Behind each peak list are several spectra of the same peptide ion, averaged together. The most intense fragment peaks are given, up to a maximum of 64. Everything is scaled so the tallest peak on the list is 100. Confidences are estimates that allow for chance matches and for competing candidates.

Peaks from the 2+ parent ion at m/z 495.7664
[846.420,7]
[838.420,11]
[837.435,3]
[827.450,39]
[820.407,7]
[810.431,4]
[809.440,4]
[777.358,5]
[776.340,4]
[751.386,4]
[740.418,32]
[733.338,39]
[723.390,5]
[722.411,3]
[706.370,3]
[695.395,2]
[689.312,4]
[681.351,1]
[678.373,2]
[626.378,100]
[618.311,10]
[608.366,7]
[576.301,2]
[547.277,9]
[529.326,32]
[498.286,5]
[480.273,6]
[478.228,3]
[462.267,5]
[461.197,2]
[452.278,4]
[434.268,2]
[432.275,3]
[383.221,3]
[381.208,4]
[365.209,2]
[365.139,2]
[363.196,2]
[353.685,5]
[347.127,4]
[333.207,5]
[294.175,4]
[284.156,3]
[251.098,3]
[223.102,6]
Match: YSNPPVSVK [99%]
Modified residues: none
Elemental formula: C45H71N11O14
Calculated mass: 989.5182 Da
Bonds covered: 6 of 8
Peak labels:
ion	m/z
y3	333.207
y4	432.275
y5	529.326
y6	626.378
y7	740.418
y8	827.450
b2	251.098
b3	365.139
y6-H2O	608.366
y7-H2O	722.411
y7-NH3	723.390
y8-H2O	809.440
b3-H2O	347.127
a2	223.102
internal PVS	284.156
internal PPV	294.175
internal PPVS	381.208
internal PVSV	383.221
internal PPVSV	480.273

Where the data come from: Sample organism: Zea mays. Spectra were acquired by CID fragmentation.